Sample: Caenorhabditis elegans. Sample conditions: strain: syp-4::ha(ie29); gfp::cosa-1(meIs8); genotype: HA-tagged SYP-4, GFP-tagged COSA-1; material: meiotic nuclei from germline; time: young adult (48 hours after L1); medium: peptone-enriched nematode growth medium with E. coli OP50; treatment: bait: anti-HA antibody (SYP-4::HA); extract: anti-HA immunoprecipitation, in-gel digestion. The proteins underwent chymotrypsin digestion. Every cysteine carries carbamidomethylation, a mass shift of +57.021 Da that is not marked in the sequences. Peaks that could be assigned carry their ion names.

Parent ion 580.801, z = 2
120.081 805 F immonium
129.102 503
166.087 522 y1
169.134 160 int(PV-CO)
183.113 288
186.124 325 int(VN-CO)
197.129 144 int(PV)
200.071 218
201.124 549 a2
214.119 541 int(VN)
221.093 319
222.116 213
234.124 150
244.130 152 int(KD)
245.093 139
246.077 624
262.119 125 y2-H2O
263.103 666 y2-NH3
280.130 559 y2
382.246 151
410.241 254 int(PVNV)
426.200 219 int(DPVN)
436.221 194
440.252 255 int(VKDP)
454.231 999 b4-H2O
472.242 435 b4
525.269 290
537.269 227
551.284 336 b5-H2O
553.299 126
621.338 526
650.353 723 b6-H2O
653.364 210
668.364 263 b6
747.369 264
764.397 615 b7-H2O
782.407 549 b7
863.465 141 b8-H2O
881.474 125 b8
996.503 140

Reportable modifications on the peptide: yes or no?
No.

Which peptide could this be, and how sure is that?
EVKDPVNVNF (confident, 99%)